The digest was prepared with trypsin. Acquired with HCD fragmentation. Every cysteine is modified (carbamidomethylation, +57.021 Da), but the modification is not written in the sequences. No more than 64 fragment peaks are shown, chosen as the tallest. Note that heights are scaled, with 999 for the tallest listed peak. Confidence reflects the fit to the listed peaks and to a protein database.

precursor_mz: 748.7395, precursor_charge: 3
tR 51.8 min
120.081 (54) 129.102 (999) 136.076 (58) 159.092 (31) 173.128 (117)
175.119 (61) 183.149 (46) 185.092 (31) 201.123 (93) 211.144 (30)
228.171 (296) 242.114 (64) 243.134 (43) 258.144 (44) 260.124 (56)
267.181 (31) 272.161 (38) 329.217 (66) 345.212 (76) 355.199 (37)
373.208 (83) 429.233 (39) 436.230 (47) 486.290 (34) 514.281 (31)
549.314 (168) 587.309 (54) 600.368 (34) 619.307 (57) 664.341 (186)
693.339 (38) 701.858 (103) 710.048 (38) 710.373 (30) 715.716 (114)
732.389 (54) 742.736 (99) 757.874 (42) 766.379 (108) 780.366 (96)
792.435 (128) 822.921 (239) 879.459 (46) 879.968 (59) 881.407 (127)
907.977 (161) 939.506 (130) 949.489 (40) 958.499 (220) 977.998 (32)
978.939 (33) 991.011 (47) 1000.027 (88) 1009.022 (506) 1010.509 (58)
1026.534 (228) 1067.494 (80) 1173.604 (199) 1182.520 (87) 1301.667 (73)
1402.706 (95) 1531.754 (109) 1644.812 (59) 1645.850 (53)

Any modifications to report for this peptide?
No modification to report.

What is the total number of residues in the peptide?
The peptide has 19 residues.

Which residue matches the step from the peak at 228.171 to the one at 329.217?
Measured gap 101.046 versus residue mass 101.048: a match to threonine (T).

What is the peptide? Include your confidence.
VKTTGIIETQFSFKDLNFR
Estimated probability: 0.99

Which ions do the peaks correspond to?
175.119 [y1 +R], 436.230 [y3 +NF], 549.314 [y4 +L], 664.341 [y5 +D], 792.435 [y6 +K], 939.506 [y7 +F], 1026.534 [y8 +S], 1173.604 [y9 +F], 587.309 [y9++], 1301.667 [y10 +Q], 1402.706 [y11 +T], 701.858 [y11++], 1531.754 [y12 +E], 766.379 [y12++], 822.921 [y13++ +I], 879.459 [y14++ +I], 907.977 [y15++ +G], 958.499 [y16++ +T], 1009.022 [y17++ +T], 715.716 [y18+++ +K], 228.171 [b2 +VK], 329.217 [b3 +T], 600.368 [b6 +TGI], 693.339 [y11-NH3++], 757.874 [y12-NH3++], 949.489 [y16-H2O++], 1000.027 [y17-H2O++], 211.144 [b2-NH3], 742.736 [parent-H2O+++], 242.114 [internal TTG-H2O], 243.134 [internal IE], 260.124 [internal TTG], 272.161 [internal TGI], 373.208 [internal TTGI], 120.081 [imm F], 879.968 [y14++ iso1]